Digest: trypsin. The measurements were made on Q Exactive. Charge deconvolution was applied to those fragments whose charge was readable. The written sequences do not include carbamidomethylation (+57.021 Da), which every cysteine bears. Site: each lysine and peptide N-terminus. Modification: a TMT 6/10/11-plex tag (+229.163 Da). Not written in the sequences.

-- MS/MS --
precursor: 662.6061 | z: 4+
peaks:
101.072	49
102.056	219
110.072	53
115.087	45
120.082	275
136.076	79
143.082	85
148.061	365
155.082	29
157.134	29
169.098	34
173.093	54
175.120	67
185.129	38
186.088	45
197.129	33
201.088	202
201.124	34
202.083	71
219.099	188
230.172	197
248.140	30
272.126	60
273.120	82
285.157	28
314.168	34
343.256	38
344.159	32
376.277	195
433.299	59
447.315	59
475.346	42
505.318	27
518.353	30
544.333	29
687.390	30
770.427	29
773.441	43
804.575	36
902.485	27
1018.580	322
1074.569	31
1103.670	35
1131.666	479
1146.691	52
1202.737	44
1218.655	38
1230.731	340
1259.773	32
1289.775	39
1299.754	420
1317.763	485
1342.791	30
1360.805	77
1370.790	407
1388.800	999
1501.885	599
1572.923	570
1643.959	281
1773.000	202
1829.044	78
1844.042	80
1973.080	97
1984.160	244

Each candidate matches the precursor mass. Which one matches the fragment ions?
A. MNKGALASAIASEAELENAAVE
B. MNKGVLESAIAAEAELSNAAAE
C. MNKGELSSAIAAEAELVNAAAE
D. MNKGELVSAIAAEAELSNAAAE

D = MNKGELVSAIAAEAELSNAAAE. Matched ions (b and y): 1 for A, 11 for B, 4 for C and 13 for D.

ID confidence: 99%
Annotation:
- y1, 148.06
- y2, 219.10
- b5, 1018.58
- b6, 1131.67
- b7, 1230.73
- b8, 1317.76
- b9, 1388.80
- b10, 1501.89
- b11, 1572.92
- b12, 1643.96
- b13, 1773.00
- b14, 1844.04
- b15, 1973.08
- y2-H2O, 201.09
- y3-H2O, 272.13
- b8-H2O, 1299.75
- b9-H2O, 1370.79
- a6, 1103.67
- a7, 1202.74
- a8, 1289.78
- a9, 1360.81
- int AA-CO, 115.09
- int AA, 143.08
- int AI-CO, 157.13
- int AI, 185.13
- int NA, 186.09
- int LS, 201.12
- int SN, 202.08
- int SNA, 273.12
- int SNAA, 344.16
- int KGE, 544.33
- immonium E, 102.06
- cleaved tag, 230.17